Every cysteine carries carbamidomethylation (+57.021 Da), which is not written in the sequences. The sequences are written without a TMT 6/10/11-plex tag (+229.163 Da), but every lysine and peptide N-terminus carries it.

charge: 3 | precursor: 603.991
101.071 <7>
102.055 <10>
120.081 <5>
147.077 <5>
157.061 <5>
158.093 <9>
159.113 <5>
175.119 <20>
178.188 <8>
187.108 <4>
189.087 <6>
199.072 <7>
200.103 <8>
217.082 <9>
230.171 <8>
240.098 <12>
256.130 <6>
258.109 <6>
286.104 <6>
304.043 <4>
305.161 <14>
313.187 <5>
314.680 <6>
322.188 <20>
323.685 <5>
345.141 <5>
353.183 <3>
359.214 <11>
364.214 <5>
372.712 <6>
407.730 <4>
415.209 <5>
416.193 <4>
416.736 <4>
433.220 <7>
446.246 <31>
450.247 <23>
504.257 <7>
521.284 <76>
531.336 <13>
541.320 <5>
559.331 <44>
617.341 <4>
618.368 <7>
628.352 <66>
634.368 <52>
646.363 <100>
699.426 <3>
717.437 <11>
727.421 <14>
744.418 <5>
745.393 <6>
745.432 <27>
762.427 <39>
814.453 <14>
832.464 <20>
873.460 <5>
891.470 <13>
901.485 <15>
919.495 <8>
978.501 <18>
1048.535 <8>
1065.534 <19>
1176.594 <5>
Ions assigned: [(175.12, "y1"), (322.19, "y2"), (450.25, "y3"), (521.28, "y4"), (634.37, "y5"), (762.43, "y6"), (891.47, "y7"), (978.50, "y8"), (1065.53, "y9"), (359.21, "b1"), (446.25, "b2"), (559.33, "b3"), (646.36, "b4"), (745.43, "b5"), (832.46, "b6"), (919.50, "b7"), (1048.54, "b8"), (1176.59, "b9"), (158.09, "y1-NH3"), (305.16, "y2-NH3"), (433.22, "y3-NH3"), (504.26, "y4-NH3"), (617.34, "y5-NH3"), (745.39, "y6-NH3"), (873.46, "y7-H2O"), (541.32, "b3-H2O"), (628.35, "b4-H2O"), (727.42, "b5-H2O"), (814.45, "b6-H2O"), (901.49, "b7-H2O"), (531.34, "a3"), (618.37, "a4"), (717.44, "a5"), (159.11, "SV-CO internal"), (187.11, "SV internal"), (189.09, "SE-CO internal"), (199.07, "SE-H2O internal"), (200.10, "AQ internal"), (217.08, "SE internal"), (240.10, "EQ-H2O internal"), (258.11, "EQ internal"), (313.19, "QLA internal"), (345.14, "SEQ internal"), (101.07, "immonium Q"), (102.06, "immonium E"), (120.08, "immonium F"), (230.17, "cleaved tag")]
Suggested sequence: ESISVSSEQLAQFR
Certainty: 0.99
Modified residues: only the fixed ones | Molecular formula: C75[13C]4H129N20[15N]O27 | Theoretical neutral mass: 1808.9471 Da | Cleavages seen: 13 of 13 | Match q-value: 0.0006 | Species: Homo sapiens | Neutral mass: 1808.951 Da

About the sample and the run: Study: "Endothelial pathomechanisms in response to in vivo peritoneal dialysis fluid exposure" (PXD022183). Sample from Homo sapiens. Micro-dissected arteriolar rings lysed in urea/thiourea/CHAPS buffer, FASP tryptic digestion, TMT 10-plex labelling, pooled, high-pH reverse-phase offline fractionation, low-pH nano-LC-MS/MS with data-dependent top-15 HCD on Orbitrap. Digestion was done with trypsin. Run on Q Exactive, fragmented with HCD.